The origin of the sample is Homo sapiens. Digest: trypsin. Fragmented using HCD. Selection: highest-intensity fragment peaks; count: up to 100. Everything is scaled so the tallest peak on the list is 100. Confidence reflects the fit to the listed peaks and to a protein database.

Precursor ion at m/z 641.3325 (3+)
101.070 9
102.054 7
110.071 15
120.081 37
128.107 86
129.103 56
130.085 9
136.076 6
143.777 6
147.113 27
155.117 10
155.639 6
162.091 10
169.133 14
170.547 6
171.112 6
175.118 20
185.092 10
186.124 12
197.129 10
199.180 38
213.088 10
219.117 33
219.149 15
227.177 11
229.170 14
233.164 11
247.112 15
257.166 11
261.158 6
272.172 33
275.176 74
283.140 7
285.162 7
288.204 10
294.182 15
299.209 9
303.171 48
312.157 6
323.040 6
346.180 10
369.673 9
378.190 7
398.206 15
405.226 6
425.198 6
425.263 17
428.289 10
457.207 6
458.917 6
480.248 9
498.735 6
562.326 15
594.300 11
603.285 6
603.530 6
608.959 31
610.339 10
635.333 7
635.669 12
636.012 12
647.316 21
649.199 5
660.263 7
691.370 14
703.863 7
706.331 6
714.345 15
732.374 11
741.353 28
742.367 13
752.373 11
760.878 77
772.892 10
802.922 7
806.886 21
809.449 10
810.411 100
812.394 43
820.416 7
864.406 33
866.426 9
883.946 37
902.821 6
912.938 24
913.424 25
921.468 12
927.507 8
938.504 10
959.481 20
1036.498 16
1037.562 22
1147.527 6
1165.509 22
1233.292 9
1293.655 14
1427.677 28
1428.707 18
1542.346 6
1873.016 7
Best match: [Acetyl]-IFVGGIKEDTEEHHLR
Certainty: 0.50
Runners-up: [Acetyl]-LFVGGIKEDTEEHHLR (0.50)
Mass alone cannot separate the I and L versions.
Peak assignments (top candidate): {"175.12": "y1", "288.20": "y2", "425.26": "y3", "562.33": "y4", "691.37": "y5", "346.18": "y5^2", "820.42": "y6", "921.47": "y7", "1036.50": "y8", "1165.51": "y9", "647.32": "y10^2", "703.86": "y11^2", "732.37": "y12^2", "760.88": "y13^2", "810.41": "y14^2", "883.95": "y15^2", "303.17": "b2", "1147.53": "y9-18", "752.37": "y13-17^2", "285.16": "b2-18", "128.11": "a1", "275.18": "a2", "635.33": "p-18^3", "171.11": "int. GI", "299.21": "int. GIK", "102.05": "Imm-E", "110.07": "Imm-H", "120.08": "Imm-F", "635.67": "p-18^3+i"}